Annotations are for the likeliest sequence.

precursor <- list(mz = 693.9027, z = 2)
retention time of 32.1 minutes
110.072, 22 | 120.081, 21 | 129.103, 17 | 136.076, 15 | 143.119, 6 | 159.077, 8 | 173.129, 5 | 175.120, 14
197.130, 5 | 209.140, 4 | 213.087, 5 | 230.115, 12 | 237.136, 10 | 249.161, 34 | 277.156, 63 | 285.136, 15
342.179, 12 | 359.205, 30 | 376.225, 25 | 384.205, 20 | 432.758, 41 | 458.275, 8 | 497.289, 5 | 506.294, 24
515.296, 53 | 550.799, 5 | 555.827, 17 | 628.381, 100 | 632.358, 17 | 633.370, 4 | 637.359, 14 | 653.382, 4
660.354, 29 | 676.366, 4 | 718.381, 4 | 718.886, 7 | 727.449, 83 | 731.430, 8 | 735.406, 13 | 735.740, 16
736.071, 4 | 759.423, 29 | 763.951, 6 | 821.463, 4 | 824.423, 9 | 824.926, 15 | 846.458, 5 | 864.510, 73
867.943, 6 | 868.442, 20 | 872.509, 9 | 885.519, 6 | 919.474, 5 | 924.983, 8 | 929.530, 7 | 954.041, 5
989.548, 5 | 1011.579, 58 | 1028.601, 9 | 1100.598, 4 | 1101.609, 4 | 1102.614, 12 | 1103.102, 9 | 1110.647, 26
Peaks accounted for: y6 = 628.381 | y7 = 727.449 | y8 = 864.510 | b2 = 277.156 | y9 = 1011.579 | y5 = 515.296 | y8^2+ = 432.758 | a2 = 249.161 | y3 = 359.205 | b5 = 660.354 | b6 = 759.423 | y10 = 1110.647 | b3 = 376.225 | y9^2+ = 506.294 | immonium H = 110.072 | immonium F = 120.081 | internal-VFH = 384.205 | a5 = 632.358 | y10^2+ = 555.827 | immonium Y = 136.076 | internal-FH = 285.136 | y1 = 175.120 | y11^2+ = 637.359 | y3-NH3 = 342.179 | internal-HV = 237.136 | b9 = 1028.601 | b7 = 872.509 | y4 = 458.275 | a6 = 731.430 | b8 = 929.530 | y5-H2O = 497.289 | internal-VP = 197.130 | internal-HV-CO = 209.140
Peptide: LYVFHVLGVPSR (prob. 0.99)
Formula: C67H103N17O15
Calculated mass: 1385.7820 Da
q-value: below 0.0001
From protein: Universal stress protein family (DVU_0261, Q72FF3)
Location: 33-44
Taxon: Nitratidesulfovibrio vulgaris

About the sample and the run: The study's record names Nitratidesulfovibrio vulgaris str. Hildenborough and Methanococcus maripaludis S2. Conditions of this sample: material: whole cells; medium: CCMA medium, anaerobic, 37 °C; time: stationary phase. Proteins were digested with trypsin. Fragmentation was carried out by HCD, with Orbitrap Exploris 480 as the instrument.